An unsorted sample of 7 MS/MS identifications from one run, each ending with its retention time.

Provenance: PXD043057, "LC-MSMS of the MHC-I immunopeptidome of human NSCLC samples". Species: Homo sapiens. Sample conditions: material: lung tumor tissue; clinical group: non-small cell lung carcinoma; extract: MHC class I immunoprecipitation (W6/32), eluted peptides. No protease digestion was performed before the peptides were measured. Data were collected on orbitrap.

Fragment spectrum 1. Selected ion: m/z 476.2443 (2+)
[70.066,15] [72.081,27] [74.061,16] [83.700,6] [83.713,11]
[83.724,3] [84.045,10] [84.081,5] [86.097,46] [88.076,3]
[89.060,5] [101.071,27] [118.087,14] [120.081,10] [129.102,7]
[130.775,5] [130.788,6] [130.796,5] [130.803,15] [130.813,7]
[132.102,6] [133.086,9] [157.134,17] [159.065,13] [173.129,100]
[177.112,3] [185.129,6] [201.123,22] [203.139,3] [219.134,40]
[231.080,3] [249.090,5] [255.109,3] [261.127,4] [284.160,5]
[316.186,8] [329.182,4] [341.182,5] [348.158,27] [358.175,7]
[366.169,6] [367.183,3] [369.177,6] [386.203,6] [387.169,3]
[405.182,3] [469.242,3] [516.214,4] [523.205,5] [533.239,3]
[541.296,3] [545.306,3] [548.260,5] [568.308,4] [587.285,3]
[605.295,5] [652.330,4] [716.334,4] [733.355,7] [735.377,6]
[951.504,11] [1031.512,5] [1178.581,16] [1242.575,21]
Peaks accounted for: immonium V (72.081), immonium T (74.061), immonium Q-NH3 (84.045), immonium L/I (86.097), immonium Q (101.071), y(1) (118.087), a(2) (173.129), b(2) (201.123), y(2) (219.134), internal M[Oxidation]T-H2O (231.080), internal M[Oxidation]T (249.090), internal IM[Oxidation] (261.127), b(3) (329.182), y(3)-H2O (348.158), y(3) (366.169), b(4)-NH3 (369.177), b(4) (386.203), internal GSIM[Oxidation] (405.182), b(6)-H2O (568.308), y(6)-H2O (605.295), b(7)-NH3 (716.334), b(7) (733.355)
Hits:
#1 SLQGSIM[Oxidation]TV, probability 0.99
RT: 51.8 min

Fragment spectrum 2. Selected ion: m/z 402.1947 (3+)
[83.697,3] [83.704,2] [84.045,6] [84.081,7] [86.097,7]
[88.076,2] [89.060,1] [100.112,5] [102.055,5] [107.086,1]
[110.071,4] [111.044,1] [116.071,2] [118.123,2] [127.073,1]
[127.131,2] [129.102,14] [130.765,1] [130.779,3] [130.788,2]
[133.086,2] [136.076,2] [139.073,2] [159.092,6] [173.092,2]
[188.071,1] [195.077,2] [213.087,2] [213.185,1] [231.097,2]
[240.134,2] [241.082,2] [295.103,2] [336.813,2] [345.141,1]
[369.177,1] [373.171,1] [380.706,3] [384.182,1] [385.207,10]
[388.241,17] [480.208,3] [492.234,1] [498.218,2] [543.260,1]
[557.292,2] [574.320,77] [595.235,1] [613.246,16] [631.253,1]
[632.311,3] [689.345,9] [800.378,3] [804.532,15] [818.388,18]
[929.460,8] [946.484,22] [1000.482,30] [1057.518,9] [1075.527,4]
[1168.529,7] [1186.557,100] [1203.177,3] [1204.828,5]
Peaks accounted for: immonium E-H2O (84.045), immonium K-NH3 (84.081), a(1) (102.055), immonium W (159.092), a(2) (231.097), b(2)-H2O (241.082), b(3)-H2O (369.177), internal KED (373.171), b(8)-NH3^2 (492.234), b(4)-H2O (498.218), y(4)-NH3 (557.292), y(4) (574.320), b(5)-H2O (613.246), b(5) (631.253), y(5) (689.345), y(6)-H2O (800.378), y(6) (818.388), y(7)-NH3 (929.460), y(7) (946.484), b(8) (1000.482), y(8)-H2O (1057.518), y(8) (1075.527)
Hits:
#1 EEKEDGRRW, probability 0.99
RT: 25.1 min

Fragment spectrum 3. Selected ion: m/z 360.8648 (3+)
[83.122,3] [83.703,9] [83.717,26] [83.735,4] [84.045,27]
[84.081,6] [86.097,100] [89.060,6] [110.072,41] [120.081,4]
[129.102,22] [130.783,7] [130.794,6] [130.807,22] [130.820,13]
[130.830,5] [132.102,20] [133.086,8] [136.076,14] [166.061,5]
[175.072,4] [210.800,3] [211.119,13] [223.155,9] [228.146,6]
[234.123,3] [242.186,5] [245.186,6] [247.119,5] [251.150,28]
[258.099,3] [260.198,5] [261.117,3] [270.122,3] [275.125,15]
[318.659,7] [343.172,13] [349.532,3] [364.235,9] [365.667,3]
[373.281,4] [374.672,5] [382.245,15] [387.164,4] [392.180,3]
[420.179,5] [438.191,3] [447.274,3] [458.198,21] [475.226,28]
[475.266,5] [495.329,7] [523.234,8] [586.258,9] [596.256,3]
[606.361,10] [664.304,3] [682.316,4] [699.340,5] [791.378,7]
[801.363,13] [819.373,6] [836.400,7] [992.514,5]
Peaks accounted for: immonium Q-NH3 (84.045), immonium L/I (86.097), immonium H (110.072), y(1) (132.102), b(2)-NH3 (211.119), internal IH-CO (223.155), b(2) (228.146), y(2) (245.186), internal IH (251.150), b(3) (343.172), y(3)-H2O (364.235), y(3) (382.245), internal RDD (387.164), b(4) (458.198), y(4) (495.329), b(5) (586.258), y(5)-NH3 (606.361), b(6)-NH3 (682.316), b(6) (699.340), b(7)-NH3 (819.373), b(7) (836.400), y(8)-NH3 (992.514)
Hits:
#1 ARDDQIHIL, probability 0.99
RT: 58.1 min

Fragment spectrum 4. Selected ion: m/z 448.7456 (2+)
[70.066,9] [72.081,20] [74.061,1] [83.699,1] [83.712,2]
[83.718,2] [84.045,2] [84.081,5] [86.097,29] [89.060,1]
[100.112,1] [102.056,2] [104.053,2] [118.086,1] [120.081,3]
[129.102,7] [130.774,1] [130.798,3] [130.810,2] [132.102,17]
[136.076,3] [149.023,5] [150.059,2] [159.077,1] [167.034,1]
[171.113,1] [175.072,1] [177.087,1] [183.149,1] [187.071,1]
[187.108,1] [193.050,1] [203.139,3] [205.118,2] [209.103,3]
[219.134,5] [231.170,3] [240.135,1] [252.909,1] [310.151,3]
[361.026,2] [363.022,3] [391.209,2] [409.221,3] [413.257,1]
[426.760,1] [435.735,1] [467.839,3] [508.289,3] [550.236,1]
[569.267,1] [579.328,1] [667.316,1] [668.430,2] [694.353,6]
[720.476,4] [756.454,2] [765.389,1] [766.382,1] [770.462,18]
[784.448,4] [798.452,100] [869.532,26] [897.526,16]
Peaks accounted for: immonium V (72.081), immonium T (74.061), immonium L/I (86.097), y(1) (132.102), y(2) (203.139), b(2) (209.103), b(3) (310.151), b(4)-H2O (391.209), b(4) (409.221), b(5) (508.289), b(6) (579.328), b(7) (694.353), b(8) (765.389)
Hits:
#1 AHTVVADAL, probability 0.99
RT: 49.9 min

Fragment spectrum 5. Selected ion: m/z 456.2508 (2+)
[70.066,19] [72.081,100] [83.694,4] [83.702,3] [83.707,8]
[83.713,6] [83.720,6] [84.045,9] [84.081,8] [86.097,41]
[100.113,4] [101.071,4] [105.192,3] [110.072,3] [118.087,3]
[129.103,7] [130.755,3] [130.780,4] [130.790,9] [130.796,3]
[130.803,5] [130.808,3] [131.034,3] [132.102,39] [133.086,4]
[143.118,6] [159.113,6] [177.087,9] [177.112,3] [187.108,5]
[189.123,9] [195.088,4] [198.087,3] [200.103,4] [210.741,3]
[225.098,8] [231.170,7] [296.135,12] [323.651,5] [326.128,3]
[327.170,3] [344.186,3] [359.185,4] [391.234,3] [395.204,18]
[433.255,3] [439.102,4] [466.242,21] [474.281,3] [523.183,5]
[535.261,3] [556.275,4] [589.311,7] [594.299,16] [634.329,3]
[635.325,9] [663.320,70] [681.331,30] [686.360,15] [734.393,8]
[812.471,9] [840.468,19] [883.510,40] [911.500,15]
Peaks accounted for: immonium V (72.081), immonium Q-NH3 (84.045), immonium L/I (86.097), immonium Q (101.071), immonium H (110.072), y(1) (132.102), internal SV-CO (159.113), internal SV (187.108), internal AQ (200.103), b(2) (225.098), y(2) (231.170), b(3) (296.135), b(4) (395.204), b(5) (466.242), b(6) (594.299), b(7)-H2O (663.320), b(7) (681.331), prec (911.500)
Hits:
#1 SHAVAQSVL, probability 0.99
RT: 45.1 min

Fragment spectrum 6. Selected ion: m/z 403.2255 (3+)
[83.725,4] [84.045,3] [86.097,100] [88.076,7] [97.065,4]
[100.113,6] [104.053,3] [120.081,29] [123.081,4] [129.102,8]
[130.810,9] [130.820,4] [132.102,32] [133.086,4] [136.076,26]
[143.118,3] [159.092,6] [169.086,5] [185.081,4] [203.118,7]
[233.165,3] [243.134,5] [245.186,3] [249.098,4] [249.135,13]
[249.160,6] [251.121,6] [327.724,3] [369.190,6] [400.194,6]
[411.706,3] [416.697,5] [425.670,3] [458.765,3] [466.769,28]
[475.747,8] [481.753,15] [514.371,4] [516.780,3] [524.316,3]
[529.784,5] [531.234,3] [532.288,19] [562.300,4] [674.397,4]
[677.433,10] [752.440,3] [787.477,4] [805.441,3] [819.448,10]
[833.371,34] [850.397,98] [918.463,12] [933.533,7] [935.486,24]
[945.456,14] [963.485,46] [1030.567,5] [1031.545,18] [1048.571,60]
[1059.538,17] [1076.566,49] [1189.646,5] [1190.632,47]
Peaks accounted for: immonium Q-NH3 (84.045), immonium L/I (86.097), immonium M (104.053), y(1) (132.102), immonium Y (136.076), y(2) (245.186), b(3) (400.194), b(6)-H2O^2 (416.697), y(4) (514.371), b(8)-H2O^2 (529.784), b(4) (531.234), y(5) (677.433), b(6)-NH3 (833.371), b(6) (850.397), a(7) (935.486), b(7) (963.485), a(8) (1048.571), b(8)-NH3 (1059.538), b(8) (1076.566)
Hits:
#1 QRDMYRILL, probability 0.99
RT: 71.4 min

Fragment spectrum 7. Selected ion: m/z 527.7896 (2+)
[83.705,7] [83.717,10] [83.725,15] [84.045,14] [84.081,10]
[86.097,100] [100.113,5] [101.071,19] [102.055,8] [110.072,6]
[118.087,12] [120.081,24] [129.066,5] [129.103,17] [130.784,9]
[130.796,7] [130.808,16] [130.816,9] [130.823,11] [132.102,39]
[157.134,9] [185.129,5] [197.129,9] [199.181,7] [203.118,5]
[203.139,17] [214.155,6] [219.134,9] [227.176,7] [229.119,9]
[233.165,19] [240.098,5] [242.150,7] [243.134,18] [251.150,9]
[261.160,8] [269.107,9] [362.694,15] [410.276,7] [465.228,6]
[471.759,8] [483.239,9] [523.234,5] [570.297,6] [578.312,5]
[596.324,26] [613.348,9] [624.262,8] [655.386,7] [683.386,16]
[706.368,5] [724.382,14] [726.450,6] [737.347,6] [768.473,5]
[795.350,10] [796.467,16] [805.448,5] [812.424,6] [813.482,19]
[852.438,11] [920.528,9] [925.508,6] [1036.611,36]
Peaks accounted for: immonium Q-NH3 (84.045), immonium L/I (86.097), immonium Q (101.071), immonium H (110.072), y(1) (132.102), y(2)-H2O (185.129), y(2) (203.139), b(2) (269.107), b(6)^2 (362.694), b(4)-H2O (465.228), b(4) (483.239), b(5)-H2O (578.312), b(5) (596.324), b(6)-H2O (706.368), b(6) (724.382), b(7) (852.438)
Hits:
#1 MHTLLQQAL, probability 0.99
RT: 71.5 min